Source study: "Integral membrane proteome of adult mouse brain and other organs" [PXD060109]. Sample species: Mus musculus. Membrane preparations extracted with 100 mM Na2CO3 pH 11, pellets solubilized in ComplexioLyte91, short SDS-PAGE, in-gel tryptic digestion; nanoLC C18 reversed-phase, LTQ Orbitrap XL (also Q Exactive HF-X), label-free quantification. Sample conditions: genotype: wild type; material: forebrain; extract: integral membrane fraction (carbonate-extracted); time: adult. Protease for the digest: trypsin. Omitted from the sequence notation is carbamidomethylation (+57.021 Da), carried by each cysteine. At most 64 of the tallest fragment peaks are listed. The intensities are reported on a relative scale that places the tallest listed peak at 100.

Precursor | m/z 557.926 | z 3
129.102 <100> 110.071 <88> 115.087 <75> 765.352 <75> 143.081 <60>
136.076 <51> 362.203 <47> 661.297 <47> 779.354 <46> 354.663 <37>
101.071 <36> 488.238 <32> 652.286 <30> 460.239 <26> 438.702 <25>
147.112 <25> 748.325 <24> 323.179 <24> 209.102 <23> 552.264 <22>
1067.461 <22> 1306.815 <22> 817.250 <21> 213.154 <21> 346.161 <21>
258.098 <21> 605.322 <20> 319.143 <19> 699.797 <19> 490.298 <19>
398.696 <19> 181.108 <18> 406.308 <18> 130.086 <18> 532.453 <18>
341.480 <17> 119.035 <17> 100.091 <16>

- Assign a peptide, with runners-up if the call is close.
  AAAHHYGAQCDKTNK, secure

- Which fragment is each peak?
  - 101.07: immonium Q
- 110.07: immonium H
- 115.09: a2
- 129.10: y1-H2O
- 130.09: y1-NH3
- 136.08: immonium Y
- 143.08: b2
- 147.11: y1
- 181.11: internal-AH-CO
- 209.10: internal-AH
- 346.16: internal-AHH
- 354.66: b7(2+)
- 362.20: y3
- 438.70: y7-NH3(2+)
- 460.24: a5
- 488.24: b5
- 490.30: y4
- 605.32: y5
- 652.29: y11-H2O(2+)
- 661.30: y11(2+)
- 748.33: y6-NH3
- 765.35: y6
- 779.35: b8
- 1067.46: b10

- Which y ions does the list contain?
  y1, y3, y4, y5, y6 and y11.